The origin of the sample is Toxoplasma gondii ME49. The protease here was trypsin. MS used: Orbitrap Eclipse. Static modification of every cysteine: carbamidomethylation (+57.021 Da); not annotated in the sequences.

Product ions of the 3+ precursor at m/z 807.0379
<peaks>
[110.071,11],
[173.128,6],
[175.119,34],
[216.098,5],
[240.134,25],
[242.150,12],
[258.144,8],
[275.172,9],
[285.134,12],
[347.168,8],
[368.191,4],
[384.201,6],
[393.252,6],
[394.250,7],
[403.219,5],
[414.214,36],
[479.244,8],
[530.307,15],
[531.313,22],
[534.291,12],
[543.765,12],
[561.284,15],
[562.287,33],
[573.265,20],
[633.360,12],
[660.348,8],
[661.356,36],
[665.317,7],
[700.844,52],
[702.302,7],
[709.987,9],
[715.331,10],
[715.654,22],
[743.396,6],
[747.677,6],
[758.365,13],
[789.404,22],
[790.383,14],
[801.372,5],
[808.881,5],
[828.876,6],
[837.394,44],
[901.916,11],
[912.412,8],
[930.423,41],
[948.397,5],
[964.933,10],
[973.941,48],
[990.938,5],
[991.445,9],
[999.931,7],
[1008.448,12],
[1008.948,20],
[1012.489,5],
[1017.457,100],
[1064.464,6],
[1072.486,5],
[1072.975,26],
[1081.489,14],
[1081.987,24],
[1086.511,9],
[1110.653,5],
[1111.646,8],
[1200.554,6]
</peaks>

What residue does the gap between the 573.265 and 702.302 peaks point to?
Difference 129.037, in line with glutamate (E) (residue mass 129.043).

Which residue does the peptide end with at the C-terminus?
Arginine, R.

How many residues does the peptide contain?
Peptide length = 23 residues.

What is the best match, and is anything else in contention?
GSLQSSGEGTDAKDEVREPEGDR (confidence 99%)

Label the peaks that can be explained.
{"y19^2+": 1017.457, "y12^2+": 700.844, "y18^2+": 973.941, "y15^2+": 837.394, "y17^2+": 930.423, "y1": 175.119, "y20-NH3^2+": 1072.975, "b3-H2O": 240.134, "y20^2+ 13C": 1081.987, "y5": 573.265, "y19-NH3^2+": 1008.948, "y20^2+": 1081.489, "y13^2+": 758.365, "internal-LQ": 242.150, "y19-H2O^2+": 1008.448, "y9^2+": 543.765, "y16^2+": 901.916, "y18-H2O^2+": 964.933, "y9": 1086.511, "y8^2+": 479.244, "b3": 258.144, "y3": 347.168, "y11^2+": 665.317, "y6": 702.302, "y15-NH3^2+": 828.876, "b13-H2O": 1200.554, "internal-QS": 216.098, "y20-H2O^2+": 1072.486, "y14^2+": 808.881, "precursor-NH3^3+": 801.372, "b4-H2O": 368.191}